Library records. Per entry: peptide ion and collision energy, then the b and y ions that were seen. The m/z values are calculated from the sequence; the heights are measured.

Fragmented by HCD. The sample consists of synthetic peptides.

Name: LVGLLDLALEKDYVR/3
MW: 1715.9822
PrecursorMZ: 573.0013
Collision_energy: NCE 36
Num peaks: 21
175.119 36 y1
213.160 47 b2
270.181 33 b3
274.187 6 y2
437.251 59 y3
461.753 15 y7^2+
497.272 14 y8^2+
552.278 25 y4
553.814 22 y9^2+
583.363 9 b11^2+
611.327 17 y10^2+
667.869 27 y11^2+
680.373 47 y5
752.922 22 y13^2+
802.456 5 y14^2+
809.415 70 y6
922.499 89 y7
993.536 100 y8
1106.620 34 y9
1221.647 62 y10
1334.731 16 y11

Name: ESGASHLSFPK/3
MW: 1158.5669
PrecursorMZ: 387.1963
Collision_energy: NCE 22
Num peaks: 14
147.113 7 y1
217.082 1 b2
244.166 9 y2
274.103 2 b3
364.708 10 y6^2+
391.234 2 y3
408.224 43 y7^2+
443.743 23 y8^2+
472.253 100 y9^2+
478.266 7 y4
515.769 25 y10^2+
591.350 8 y5
728.409 2 y6
815.441 2 y7

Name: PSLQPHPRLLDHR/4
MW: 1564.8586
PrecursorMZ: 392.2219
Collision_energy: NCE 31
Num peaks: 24
175.119 29 y1
185.092 6 b2
298.176 3 b3
302.847 1 y7^3+
312.178 100 y2
330.677 1 b6^2+
348.533 2 y8^3+
380.884 4 y9^3+
405.241 2 y6^2+
418.903 2 b11^3+
426.235 5 b4
427.205 1 y3
453.767 30 y7^2+
457.254 1 b8^2+
461.265 1 y11^3+
490.276 2 y12^3+
513.796 3 b9^2+
522.297 7 y8^2+
523.287 4 b5
540.289 2 y4
570.823 48 y9^2+
627.851 1 b11^2+
634.852 12 y10^2+
653.373 2 y5

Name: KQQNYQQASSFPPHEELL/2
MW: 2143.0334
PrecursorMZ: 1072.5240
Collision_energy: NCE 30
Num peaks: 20
257.161 5 b2
385.219 5 b3
499.262 7 b4
640.330 12 y5
662.326 7 b5
737.383 14 y6
790.384 10 b6
821.392 13 b14^2+
834.436 100 y7
885.913 14 b15^2+
918.443 6 b7
950.435 34 b16^2+
981.504 9 y8
989.480 10 b8
1006.977 17 b17^2+
1076.512 7 b9
1155.568 7 y10
1163.544 4 b10
1226.605 7 y11
1310.612 17 b11

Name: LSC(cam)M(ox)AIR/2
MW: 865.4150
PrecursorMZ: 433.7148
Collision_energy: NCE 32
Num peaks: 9
175.119 56 y1
201.123 32 b2
288.203 12 y2
333.657 33 y5^2+
359.240 36 y3
377.173 25 y6^2+
506.276 40 y4
666.306 67 y5
753.338 100 y6

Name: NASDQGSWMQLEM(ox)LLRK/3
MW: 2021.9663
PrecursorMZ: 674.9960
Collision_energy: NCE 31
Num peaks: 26
147.113 32 y1
186.087 100 b2
273.119 14 b3
303.214 33 y2
338.712 3 y5^2+
388.146 17 b4
416.298 16 y3
459.776 3 y7^2+
523.805 9 y8^2+
529.382 17 y4
589.325 24 y9^2+
676.417 24 y5
682.365 31 y10^2+
725.881 20 y11^2+
754.392 72 y12^2+
805.460 44 y6
818.421 26 y13^2+
875.934 26 y14^2+
918.544 36 y7
919.450 63 y15^2+
954.969 5 y16^2+
1046.603 34 y8
1177.643 27 y9
1363.723 12 y10
1450.755 3 y11
1507.776 9 y12

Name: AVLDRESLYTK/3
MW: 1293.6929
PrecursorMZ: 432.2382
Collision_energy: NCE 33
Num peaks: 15
147.113 43 y1
171.113 22 b2
248.160 48 y2
411.224 13 y3
448.745 16 y7^2+
506.259 20 y8^2+
524.308 2 y4
555.325 29 b5
562.801 100 y9^2+
611.340 3 y5
612.335 13 y10^2+
684.367 4 b6
740.383 3 y6
771.400 2 b7
1011.511 2 y8

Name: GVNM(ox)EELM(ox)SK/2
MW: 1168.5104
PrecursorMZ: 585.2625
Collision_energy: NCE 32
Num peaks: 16
147.113 15 y1
157.097 44 b2
234.145 54 y2
271.140 38 b3
381.180 48 y3
418.175 13 b4
450.196 24 y7^2+
494.264 47 y4
507.218 82 y8^2+
547.218 3 b5
556.752 3 y9^2+
623.307 76 y5
676.261 2 b6
752.349 100 y6
899.385 37 y7
1013.428 43 y8

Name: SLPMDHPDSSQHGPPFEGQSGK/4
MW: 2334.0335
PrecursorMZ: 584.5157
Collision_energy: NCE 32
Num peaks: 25
147.113 13 y1
201.123 33 b2
204.134 12 y2
291.166 10 y3
425.209 7 y8^2+
473.735 48 y9^2+
476.246 18 y5
502.246 9 y10^2+
544.244 5 b5
552.253 27 y16^3+
570.775 16 y11^2+
605.289 13 y6
636.282 7 y18^3+
679.962 18 y19^3+
712.313 100 y20^3+
721.837 14 y14^2+
752.357 8 y7
779.350 6 y15^2+
827.876 47 y16^2+
849.410 48 y8
896.406 7 y17^2+
946.463 34 y9
953.919 6 y18^2+
1003.484 36 y10
1140.543 5 y11